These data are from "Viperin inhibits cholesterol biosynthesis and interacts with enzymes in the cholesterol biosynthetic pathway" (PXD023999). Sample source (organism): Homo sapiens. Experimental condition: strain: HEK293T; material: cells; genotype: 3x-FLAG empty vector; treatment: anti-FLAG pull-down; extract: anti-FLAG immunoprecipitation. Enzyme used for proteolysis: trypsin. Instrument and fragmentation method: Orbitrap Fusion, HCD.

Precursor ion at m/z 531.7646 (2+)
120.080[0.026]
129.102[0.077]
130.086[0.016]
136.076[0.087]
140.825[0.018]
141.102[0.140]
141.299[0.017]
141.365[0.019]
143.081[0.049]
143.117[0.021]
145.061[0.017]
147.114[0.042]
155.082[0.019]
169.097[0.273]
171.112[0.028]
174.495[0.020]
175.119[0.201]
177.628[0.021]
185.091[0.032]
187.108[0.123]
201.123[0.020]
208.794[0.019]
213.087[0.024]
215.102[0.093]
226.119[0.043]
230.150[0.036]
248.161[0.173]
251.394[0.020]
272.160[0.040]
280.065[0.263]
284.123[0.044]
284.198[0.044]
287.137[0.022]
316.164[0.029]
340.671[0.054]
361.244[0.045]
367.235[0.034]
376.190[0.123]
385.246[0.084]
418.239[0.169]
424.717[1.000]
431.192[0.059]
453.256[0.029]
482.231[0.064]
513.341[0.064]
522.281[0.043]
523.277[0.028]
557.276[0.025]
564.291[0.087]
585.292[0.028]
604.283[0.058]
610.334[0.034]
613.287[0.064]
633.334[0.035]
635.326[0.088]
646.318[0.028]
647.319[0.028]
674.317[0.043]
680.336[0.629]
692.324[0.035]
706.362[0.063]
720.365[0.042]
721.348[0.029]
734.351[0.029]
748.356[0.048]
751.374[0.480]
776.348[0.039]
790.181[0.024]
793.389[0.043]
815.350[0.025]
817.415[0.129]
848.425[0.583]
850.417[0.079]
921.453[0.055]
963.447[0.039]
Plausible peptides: {"VDPAFDKDR": "very high, 99%"}
Modified residues: none
Molecular formula: C46H71N13O16
Monoisotopic mass: 1061.5142 Da
Precursor mass error: +0.4 ppm
Backbone bonds with an ion: 6 of 8
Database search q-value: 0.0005
Protein: Mitochondrial import inner membrane translocase subunit TIM44 (TIMM44, O43615)
Position in protein: 306-314
Taxon: Homo sapiens
Precursor neutral mass: 1061.515 Da
Residues the ladder does not order: F5-D6, K7-D8
Peaks accounted for: y1 +R 175.119 | y3 +KD 418.239 | y5 +FD 680.336 | y5 2+ 340.671 | y6 +A 751.374 | y6 2+ 376.190 | y7 +P 848.425 | y7 2+ 424.717 | y8 +D 963.447 | y8 2+ 482.231 | b2 +VD 215.102 | y6-NH3 734.351 | a2 187.108 | internal-PA-CO 141.102 | internal-PA 169.097 | internal-DP-CO 185.091 | internal-DP 213.087 | internal-DPA 284.123 | internal-PAF 316.164 | internal-DPAF 431.192 | internal-PAFDKD 674.317 | Imm-F 120.080